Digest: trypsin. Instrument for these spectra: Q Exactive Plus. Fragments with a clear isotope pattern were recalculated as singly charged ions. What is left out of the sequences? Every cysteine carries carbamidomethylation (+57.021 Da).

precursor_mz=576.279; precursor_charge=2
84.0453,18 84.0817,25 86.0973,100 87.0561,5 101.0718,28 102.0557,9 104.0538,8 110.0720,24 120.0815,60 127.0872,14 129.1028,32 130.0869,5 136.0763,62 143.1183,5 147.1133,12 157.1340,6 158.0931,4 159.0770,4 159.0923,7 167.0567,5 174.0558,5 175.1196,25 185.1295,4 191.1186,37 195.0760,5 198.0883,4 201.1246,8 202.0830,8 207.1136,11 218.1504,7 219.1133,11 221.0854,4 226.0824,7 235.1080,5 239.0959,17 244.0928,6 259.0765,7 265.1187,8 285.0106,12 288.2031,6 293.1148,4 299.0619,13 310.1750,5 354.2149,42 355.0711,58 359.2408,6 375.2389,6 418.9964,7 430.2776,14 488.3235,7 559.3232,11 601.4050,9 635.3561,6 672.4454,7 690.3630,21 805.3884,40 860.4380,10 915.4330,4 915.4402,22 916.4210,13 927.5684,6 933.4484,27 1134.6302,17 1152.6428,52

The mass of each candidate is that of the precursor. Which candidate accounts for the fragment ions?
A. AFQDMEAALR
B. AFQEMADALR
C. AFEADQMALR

Choice A, AFQDMEAALR.

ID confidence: 99%
Interpreted peaks:
84.0453: Imm-E-H2O
86.0973: Imm-L/I
101.0718: Imm-Q
102.0557: Imm-E
104.0538: Imm-M
120.0815: Imm-F
158.0931: y1-NH3
175.1196: y1
191.1186: a2
219.1133: b2
288.2031: y2
359.2408: y3
430.2776: y4
559.3232: y5
690.3630: y6
805.3884: y7
915.4330: y8-H2O
916.4210: y8-NH3
933.4484: y8